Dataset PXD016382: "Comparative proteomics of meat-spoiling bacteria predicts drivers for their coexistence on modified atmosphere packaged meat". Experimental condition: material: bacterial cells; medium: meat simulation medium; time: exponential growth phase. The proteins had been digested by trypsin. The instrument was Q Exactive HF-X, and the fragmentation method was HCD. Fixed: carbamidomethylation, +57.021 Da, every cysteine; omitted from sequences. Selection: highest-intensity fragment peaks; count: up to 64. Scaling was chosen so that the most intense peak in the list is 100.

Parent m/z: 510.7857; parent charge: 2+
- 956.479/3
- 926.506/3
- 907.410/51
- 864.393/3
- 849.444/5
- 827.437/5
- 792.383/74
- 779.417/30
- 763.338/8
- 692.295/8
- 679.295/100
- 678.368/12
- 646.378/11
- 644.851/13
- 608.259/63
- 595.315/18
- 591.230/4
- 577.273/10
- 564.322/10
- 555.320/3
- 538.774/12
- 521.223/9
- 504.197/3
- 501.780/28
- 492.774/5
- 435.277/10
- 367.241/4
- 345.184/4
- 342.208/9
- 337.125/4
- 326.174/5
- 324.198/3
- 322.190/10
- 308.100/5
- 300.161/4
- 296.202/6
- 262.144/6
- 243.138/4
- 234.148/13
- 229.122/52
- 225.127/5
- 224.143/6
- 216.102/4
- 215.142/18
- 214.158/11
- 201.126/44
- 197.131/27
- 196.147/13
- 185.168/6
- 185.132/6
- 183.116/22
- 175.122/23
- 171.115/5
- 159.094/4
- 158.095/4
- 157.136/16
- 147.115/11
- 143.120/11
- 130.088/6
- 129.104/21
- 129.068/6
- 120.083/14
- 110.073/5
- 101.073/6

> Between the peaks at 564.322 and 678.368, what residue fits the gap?
With a residue mass of 114.043, asparagine (N) matches the gap of 114.046.

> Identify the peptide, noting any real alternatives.
QLTNELFR, 99%

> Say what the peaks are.
y1 +R at 175.122, y2 +F at 322.190, y3 +L at 435.277, y4 +E at 564.322, y5 +N at 678.368, y6 +T at 779.417, y1-NH3 at 158.095, b2-H2O at 224.143, b2-NH3 at 225.127, b3-NH3 at 326.174, a1 at 101.073, a2 at 214.158, parent-H2O++ at 501.780, imm(F) at 120.083

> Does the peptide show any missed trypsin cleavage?
Zero missed sites.

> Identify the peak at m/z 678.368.
Assignment for m/z 678.368: y5, i.e. the last 5 residues (NELFR), charge 1+.